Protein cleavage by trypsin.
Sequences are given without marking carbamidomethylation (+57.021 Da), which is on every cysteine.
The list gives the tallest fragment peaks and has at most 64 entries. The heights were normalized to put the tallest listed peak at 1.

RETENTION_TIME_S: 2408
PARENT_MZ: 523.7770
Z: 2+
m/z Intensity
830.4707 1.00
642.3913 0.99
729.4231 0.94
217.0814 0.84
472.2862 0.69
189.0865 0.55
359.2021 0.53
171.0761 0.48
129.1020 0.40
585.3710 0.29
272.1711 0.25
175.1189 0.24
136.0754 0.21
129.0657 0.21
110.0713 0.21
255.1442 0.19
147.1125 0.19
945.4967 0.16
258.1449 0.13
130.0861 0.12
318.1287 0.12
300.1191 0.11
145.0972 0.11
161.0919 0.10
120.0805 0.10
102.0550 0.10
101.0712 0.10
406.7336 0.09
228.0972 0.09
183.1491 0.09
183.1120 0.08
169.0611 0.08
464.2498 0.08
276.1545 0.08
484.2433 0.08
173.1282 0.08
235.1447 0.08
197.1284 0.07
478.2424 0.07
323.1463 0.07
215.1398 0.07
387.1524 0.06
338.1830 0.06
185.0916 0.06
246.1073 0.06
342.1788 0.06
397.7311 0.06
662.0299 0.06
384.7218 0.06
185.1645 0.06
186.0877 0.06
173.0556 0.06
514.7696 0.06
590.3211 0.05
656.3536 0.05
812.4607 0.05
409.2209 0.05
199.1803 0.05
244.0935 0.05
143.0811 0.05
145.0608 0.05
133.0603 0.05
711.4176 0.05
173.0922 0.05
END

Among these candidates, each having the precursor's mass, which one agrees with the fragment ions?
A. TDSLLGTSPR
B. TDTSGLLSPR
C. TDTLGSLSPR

B, peptide TDTSGLLSPR. b and y ions matched to peaks: 6 for A, 11 for B and 9 for C.

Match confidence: firm, 99%
Peak identities: [(145.06, "int. SG"), (175.12, "y1"), (185.09, "int. SP"), (189.09, "a2"), (217.08, "b2"), (228.10, "int. TSG-H2O"), (246.11, "int. TSG"), (255.14, "y2-NH3"), (258.14, "int. SGL"), (272.17, "y2"), (300.12, "b3-H2O"), (318.13, "b3"), (342.18, "y3-NH3"), (359.20, "y3"), (387.15, "b4-H2O"), (406.73, "y8-H2O^2"), (464.25, "y9-H2O^2"), (472.29, "y4"), (514.77, "precursor-H2O^2"), (585.37, "y5"), (642.39, "y6"), (711.42, "y7-H2O"), (729.42, "y7"), (812.46, "y8-H2O"), (830.47, "y8"), (945.50, "y9")]